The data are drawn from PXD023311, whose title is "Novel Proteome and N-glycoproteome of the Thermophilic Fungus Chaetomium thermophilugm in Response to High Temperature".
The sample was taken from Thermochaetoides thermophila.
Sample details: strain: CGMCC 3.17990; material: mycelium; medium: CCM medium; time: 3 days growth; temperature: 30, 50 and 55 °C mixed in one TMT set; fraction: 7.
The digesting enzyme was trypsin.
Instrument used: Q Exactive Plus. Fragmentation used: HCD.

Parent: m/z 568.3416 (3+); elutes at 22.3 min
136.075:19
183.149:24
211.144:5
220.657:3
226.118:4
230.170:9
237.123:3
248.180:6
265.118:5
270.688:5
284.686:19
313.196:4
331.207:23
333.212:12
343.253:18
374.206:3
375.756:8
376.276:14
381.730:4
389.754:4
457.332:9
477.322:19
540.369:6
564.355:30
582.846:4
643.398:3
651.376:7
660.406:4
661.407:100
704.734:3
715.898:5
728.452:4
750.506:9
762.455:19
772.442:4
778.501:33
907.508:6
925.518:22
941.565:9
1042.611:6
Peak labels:
376.276 y1 +K(tmt)
477.322 y2 +T
564.355 y3 +S
661.407 y4 +P
331.207 y4(2+)
762.455 y5 +T
381.730 y5(2+)
925.518 y6 +Y
343.253 b1 +(tmt)-L
778.501 b5
941.565 b6 +Y
1042.611 b7 +T
643.398 y4-H2O
907.508 y6-H2O
540.369 a3
750.506 a5
183.149 internal PI-CO
211.144 internal PI
226.118 internal PQ
237.123 internal YT-CO
265.118 internal YT
374.206 internal PIY
136.075 imm Y
230.170 intact tag
Candidate sequences:
- (tmt)-LPQPIYTPSTK(tmt) | secure
Backbone bonds with an ion: 7 of 10
Organism: Chaetomium thermophilum
Neutral mass: 1702.003 Da
Residues whose order the peaks leave open: P2-I5